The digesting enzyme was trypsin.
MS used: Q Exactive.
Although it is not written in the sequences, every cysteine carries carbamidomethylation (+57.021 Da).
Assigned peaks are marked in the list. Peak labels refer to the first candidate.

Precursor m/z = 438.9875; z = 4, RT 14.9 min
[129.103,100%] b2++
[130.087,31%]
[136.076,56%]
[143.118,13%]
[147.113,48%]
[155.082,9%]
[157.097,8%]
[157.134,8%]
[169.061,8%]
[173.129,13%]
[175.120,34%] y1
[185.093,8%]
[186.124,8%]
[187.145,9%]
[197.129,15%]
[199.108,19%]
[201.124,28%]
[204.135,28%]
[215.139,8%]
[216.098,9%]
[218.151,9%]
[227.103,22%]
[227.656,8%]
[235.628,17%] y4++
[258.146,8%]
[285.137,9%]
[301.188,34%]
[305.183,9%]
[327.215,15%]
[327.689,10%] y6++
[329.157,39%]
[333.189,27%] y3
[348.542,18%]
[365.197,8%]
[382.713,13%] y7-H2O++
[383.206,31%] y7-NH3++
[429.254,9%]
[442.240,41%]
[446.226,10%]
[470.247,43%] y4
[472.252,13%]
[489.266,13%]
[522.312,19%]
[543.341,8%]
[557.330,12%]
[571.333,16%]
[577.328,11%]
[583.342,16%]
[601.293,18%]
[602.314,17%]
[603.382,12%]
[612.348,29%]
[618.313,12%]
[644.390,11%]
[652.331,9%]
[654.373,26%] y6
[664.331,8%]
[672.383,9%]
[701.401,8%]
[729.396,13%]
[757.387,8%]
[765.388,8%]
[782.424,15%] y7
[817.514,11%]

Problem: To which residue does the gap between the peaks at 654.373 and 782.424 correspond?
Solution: The two peaks differ by 128.051; this matches glutamine (Q), residue mass 128.059.

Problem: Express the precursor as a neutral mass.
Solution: 1751.921 Da, calculated as (m/z − 1.00728) × 4.

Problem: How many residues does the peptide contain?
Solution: Peptide length = 15 residues.

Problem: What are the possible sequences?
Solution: {"KKELDEDIQAIHSAR": "99%"}